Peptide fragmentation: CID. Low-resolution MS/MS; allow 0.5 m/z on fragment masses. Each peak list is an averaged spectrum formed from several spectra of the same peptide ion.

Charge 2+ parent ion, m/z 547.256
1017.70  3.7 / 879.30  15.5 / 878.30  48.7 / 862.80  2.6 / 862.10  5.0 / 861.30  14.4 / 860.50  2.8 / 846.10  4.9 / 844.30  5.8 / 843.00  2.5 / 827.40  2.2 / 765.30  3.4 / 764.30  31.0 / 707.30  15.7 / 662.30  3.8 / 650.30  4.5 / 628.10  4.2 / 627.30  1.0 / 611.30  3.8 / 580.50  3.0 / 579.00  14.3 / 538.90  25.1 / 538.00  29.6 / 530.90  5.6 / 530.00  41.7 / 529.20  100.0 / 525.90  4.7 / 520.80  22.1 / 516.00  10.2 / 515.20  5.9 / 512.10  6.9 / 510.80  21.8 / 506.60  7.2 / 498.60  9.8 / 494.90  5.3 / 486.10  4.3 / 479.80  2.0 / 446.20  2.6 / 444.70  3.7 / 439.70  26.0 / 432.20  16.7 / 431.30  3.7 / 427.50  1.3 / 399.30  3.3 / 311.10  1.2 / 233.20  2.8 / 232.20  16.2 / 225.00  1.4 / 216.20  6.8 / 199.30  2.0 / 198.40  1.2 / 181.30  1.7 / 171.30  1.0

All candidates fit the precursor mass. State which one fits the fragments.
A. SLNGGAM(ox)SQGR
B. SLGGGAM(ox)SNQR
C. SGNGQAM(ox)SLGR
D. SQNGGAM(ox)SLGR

D fits best. How many b and y ions does each candidate match? 2 for A, 0 for B, 7 for C and 12 for D.

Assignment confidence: almost certain
Peaks accounted for: 878.30 y9; 764.30 y8; 538.00 precursor-H2O^2; 439.70 y9^2; 432.20 y4; 232.20 y2; 707.30 y7; 879.30 y9 iso1; 861.30 y9-NH3; 579.00 y5; 216.20 b2; 515.20 b6; 844.30 b9-H2O; 650.30 y6; 662.30 b7; 765.30 y8 iso1; 860.50 y9-H2O